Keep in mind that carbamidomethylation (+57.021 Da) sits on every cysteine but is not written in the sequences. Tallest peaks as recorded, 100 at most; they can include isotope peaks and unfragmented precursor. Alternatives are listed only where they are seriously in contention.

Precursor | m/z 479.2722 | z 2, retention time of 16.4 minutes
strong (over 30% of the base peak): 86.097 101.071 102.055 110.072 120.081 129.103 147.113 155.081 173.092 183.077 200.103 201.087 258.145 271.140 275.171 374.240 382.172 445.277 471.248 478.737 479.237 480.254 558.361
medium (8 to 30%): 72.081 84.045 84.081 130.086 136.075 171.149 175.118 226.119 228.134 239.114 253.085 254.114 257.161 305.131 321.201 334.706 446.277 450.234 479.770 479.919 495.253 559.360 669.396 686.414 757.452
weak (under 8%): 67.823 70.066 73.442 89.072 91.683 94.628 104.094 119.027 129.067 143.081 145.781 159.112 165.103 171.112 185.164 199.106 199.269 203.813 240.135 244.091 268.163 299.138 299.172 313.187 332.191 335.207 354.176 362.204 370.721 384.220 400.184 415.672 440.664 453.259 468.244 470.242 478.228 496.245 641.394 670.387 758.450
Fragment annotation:
| m/z | ion |
|---|---|
| 72.08 | Imm-V |
| 84.05 | Imm-E-H2O |
| 84.08 | Imm-K-NH3 |
| 86.10 | Imm-L/I |
| 101.07 | Imm-Q |
| 102.06 | a1 |
| 129.10 | y1-H2O |
| 130.09 | y1-NH3 |
| 143.08 | AA internal |
| 147.11 | y1 |
| 171.11 | AV internal |
| 173.09 | a2 |
| 183.08 | b2-H2O |
| 200.10 | AQ internal |
| 201.09 | b2 |
| 228.13 | VQ internal |
| 254.11 | b3-H2O |
| 257.16 | y2-H2O |
| 258.15 | y2-NH3 |
| 271.14 | AAQ internal |
| 275.17 | y2 |
| 299.17 | AVQ internal |
| 313.19 | AQI internal |
| 370.72 | y7-NH3^2 |
| 374.24 | y3 |
| 382.17 | b4-H2O |
| 400.18 | b4 |
| 445.28 | y4 |
| 446.28 | y4 M+1 |
| 495.25 | b5-H2O |
| 496.25 | b5-NH3 |
| 558.36 | y5 |
| 559.36 | y5 M+1 |
| 669.40 | y6-NH3 |
| 686.41 | y6 |
| 757.45 | y7 |
| 758.45 | y7 M+1 |
Suggested sequence: EAAQIAVQK
Estimated probability: 0.99
Formula: C41H72N12O14
Precursor error: +0.8 ppm
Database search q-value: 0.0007
Protein: RRM domain-containing protein (PSYICH_LOCUS1090, A0A9P0G2U8)
Species: Psylliodes chrysocephalus
Order not fixed by the main ion series: E1-A2

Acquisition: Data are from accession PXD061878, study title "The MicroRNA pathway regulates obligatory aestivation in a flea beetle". Source species: Psylliodes chrysocephalus. Experimental condition: material: whole body, adult females (pool of 4). Proteins were subjected to digestion with trypsin. MS/MS on Q Exactive, fragmentation by HCD.